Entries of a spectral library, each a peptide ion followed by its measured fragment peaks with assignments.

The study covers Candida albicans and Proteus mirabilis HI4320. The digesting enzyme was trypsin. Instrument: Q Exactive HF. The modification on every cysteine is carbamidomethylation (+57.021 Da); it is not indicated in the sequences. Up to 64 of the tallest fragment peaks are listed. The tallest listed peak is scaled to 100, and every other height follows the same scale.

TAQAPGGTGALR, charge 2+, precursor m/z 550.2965
127.087 3
129.065 3
129.102 13
130.087 6
136.062 4
136.076 80
145.097 27 a2
147.112 6
152.057 5
154.097 4
155.081 12 b2-H2O
158.093 2 y1-NH3
161.074 4
172.108 10
173.092 21 b2
175.119 13 y1
183.076 4
186.123 3
187.071 4
189.069 2
190.118 4
193.097 75
200.103 16
201.087 3
204.134 17
212.103 3 int. PGG
221.092 21
231.113 3
254.114 3
259.107 3
270.108 3
271.140 3 int. AQA
278.113 25
283.141 2 b3-H2O
288.119 5
299.136 6
301.150 21 b3
313.151 3 int. PGGT
315.167 11
333.178 9
341.145 4
359.156 2
364.706 4 y8++
372.187 6 b4
404.213 10
413.213 3
416.261 4 y4
423.199 3
441.209 3 int. PGGTGA
505.261 10
517.311 2 y5
554.291 2
574.329 4 y6
631.351 15 y7
673.312 2
691.325 18
710.390 3 y8-H2O
711.383 7 y8-NH3
728.404 100 y8
782.417 3 y9-NH3
799.443 24 y9
879.387 12
910.473 3 y10-NH3
927.495 4 y10
Reliability: high, 99%

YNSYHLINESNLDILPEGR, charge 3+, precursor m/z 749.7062
120.081 22
129.102 19
130.086 9
136.075 71 immonium Y
141.103 8
147.113 11
159.091 8
169.097 6
173.092 12
175.119 21 y1
185.165 12
199.072 6
199.107 9 int. PE-CO
199.181 10
200.140 7 int. IN-CO
201.088 9
201.123 25 int. LD-CO
202.083 8 int. NS
211.143 6 int. LP
213.160 15
216.097 8 int. NE-CO
216.373 7
227.102 11 int. PE
228.134 14 int. IN
229.118 14 int. LD
232.140 43 y2
233.091 12
235.119 7
244.093 11 int. NE
251.149 17 int. HL
272.124 39
278.114 15 b2
284.123 9 int. PEG
286.139 14
288.204 9
301.154 9
303.204 7
313.114 7
347.192 6
357.213 14
385.207 14
388.162 7 int. SYH
441.212 22 y4-NH3
458.234 100 y4
461.236 10
523.287 7
571.319 45 y5
574.324 7
665.265 12 b5
673.389 12
684.400 46 y6
778.344 16 b6
786.470 15
799.430 46 y7
846.418 8
857.411 7
891.433 12 b7
900.414 10
901.423 12
912.506 14 y8
1005.486 7 b8
1013.504 8
1014.501 13
1113.594 6 y10
Reliability: high, 99%

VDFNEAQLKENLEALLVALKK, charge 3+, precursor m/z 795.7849
120.081 100 immonium F
129.102 72 y1-H2O
136.076 30
141.102 33
147.113 10 y1
163.613 5
169.097 64
169.133 22
175.118 12
183.076 5
185.092 8
185.128 13
187.108 20 a2
193.533 5
197.128 31
199.179 5
200.103 14
201.122 6
211.144 6
213.161 8
214.156 6
215.102 22 b2
215.140 7
227.102 15
235.107 21
242.186 16
244.093 19
262.118 19
268.165 14
275.207 15 y2
284.194 9 int. LVA
298.139 31
302.817 32
314.133 8
332.160 21
357.174 10 int. ENL
383.229 7
385.167 9
388.291 11 y3
401.181 9
403.233 7
419.190 12
426.233 7
459.327 22 y4
558.400 18 y5
602.357 16
605.262 7 b5
659.281 7
671.477 16 y6
716.323 7
784.561 8 y7
855.606 14 y8
885.363 13
921.465 41
984.635 14 y9
1020.522 18
1053.556 13
1121.585 27
1258.634 19
1387.674 10
1388.640 8
1458.719 10
1459.710 11
2431.946 7
Reliability: high, 99%